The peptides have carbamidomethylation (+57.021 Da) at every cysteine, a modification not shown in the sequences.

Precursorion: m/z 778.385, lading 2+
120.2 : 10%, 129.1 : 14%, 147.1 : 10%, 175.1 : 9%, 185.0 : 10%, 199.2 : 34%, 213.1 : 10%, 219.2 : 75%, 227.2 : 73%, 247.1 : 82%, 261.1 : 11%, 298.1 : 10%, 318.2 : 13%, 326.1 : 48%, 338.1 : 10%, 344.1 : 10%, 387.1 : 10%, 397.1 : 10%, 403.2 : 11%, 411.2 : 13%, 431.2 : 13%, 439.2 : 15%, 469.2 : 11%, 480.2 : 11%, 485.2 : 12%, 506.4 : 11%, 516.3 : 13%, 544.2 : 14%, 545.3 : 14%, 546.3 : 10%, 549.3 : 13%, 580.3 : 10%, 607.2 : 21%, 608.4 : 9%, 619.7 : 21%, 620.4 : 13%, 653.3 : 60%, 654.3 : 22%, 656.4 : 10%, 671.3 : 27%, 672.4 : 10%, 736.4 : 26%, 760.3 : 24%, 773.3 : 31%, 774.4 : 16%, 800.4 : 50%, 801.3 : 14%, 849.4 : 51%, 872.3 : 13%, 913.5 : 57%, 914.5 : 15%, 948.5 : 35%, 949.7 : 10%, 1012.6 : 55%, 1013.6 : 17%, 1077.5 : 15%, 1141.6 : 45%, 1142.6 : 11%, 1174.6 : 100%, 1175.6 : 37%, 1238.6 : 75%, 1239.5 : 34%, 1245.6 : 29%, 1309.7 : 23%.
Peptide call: VFAPEVLEWM(ox)YR
Probability correct: 98%
Modified residues: oxidation on M10
Molecular formula: C74H106N16O19S
Share of listed intensity explained: 46%
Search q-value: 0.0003
Order not fixed by the main ion series: V1-F2
Peak labels: 120.2 (imm(F)), 175.1 (y1), 219.2 (a2), 247.1 (b2), 318.2 (b3), 338.1 (y2), 485.2 (y3), 516.3 (a5), 544.2 (b5), 653.3 (y4-H2O), 671.3 (y4), 672.4 (y4 M+1), 800.4 (y5), 801.3 (y5 M+1), 913.5 (y6), 914.5 (y6 M+1), 1012.6 (y7), 1013.6 (y7 M+1), 1141.6 (y8), 1142.6 (y8 M+1), 1238.6 (y9), 1239.5 (y9 M+1), 1309.7 (y10)

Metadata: Sample from Solanum lycopersicum. Plastoglobules were isolated from chloroplasts of mature green tomato fruit and chromoplasts of ripe red fruit. Their proteomes were compared to test whether chromoplast plastoglobules act as a carotenoid biosynthesis platform. Two independent biological replicates were analysed per plastid type. The sample: strain: Micro-Tom; material: fruit plastoglobules. The peptides come from proteins digested with trypsin. The measurements were made on Orbitrap Exploris 480. MS2 resolution: low (0.5 m/z tolerance).